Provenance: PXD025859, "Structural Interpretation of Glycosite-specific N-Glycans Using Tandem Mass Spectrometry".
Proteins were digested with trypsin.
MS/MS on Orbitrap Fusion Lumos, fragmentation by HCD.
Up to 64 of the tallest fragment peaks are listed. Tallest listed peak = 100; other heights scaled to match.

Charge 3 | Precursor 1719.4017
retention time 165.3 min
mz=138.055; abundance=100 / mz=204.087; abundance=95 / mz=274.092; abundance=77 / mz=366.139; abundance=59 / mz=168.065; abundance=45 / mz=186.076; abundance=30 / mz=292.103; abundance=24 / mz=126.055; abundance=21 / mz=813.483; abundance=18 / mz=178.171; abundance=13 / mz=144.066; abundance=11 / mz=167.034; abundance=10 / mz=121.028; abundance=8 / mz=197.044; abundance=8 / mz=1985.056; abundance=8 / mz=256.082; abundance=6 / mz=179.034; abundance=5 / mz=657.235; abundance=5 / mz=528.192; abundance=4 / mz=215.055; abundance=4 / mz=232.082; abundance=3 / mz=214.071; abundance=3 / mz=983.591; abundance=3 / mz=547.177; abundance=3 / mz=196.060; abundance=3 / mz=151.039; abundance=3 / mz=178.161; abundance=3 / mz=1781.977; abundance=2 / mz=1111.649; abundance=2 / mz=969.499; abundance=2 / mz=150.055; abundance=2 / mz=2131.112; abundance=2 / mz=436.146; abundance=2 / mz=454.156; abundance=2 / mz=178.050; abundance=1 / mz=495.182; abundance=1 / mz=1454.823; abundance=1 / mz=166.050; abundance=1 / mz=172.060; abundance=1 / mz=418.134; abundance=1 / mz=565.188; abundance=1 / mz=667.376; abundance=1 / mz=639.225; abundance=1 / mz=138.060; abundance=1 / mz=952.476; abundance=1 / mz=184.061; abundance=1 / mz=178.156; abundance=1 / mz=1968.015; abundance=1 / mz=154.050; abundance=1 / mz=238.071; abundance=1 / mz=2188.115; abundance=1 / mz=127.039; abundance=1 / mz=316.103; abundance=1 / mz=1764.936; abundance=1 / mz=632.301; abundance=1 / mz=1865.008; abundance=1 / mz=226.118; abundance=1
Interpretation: NN[+3372.1902]VTEIQGIPGAASGLIK picked at isotope +2 (0.90)
Chemical formula: C206H341N31O119 | Monoisotopic mass: 5153.1585 Da | Intensity explained: 80% | Backbone bonds with an ion: 4 of 17 | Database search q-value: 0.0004 | Neutral mass: 5155.183 Da (M+2 peak) | Residues the ladder does not order: N1-V3, T4-I6, G8-I9, P10-K18
Fragment ions: 138.055 HexNAc fragment oxonium; 144.066 HexNAc fragment oxonium; 168.065 HexNAc-2H2O oxonium; 186.076 HexNAc-H2O oxonium; 204.087 HexNAc oxonium; 226.118 internal PGA; 274.092 NeuAc-H2O oxonium; 292.103 NeuAc oxonium; 366.139 HexHexNAc oxonium; 528.192 Hex2HexNAc oxonium; 657.235 HexHexNAcNeuAc oxonium; 813.483 y9; 952.476 b9-NH3; 969.499 b9; 983.591 y11; 1111.649 y12; 1454.823 y15; 1781.977 Y0; 1985.056 Y1; 2131.112 Y1+Fuc; 2188.115 Y2